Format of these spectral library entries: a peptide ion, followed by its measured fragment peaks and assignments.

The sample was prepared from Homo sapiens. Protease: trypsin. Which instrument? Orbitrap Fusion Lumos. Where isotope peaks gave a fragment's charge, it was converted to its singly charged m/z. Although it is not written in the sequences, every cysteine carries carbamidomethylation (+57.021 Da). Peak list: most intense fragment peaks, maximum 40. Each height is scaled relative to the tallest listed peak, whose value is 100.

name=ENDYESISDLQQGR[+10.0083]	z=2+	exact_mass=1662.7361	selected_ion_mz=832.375
m/z	intensité	attribution
136.076	13	Y immonium
147.938	8
147.946	8
147.964	8
147.973	9
147.981	19
147.991	13
147.999	22
148.008	23
148.016	52
148.026	63
148.045	55
148.055	40
148.063	17
148.072	18
148.081	12
148.090	11
148.098	11
148.107	9
148.116	8
148.133	8
148.142	8
242.149	11	y2
293.115	8	internal YE
341.109	28	b3-H2O
355.070	24
370.208	11	y3
498.265	15	y4
504.172	10	b4-H2O
522.182	7	b4
611.350	20	y5
726.378	27	y6
813.409	100	y7
905.442	10
926.495	28	y8
937.472	17
1013.525	81	y9
1142.568	53	y10
1171.554	8
1305.628	13	y11
ID confidence: 0.99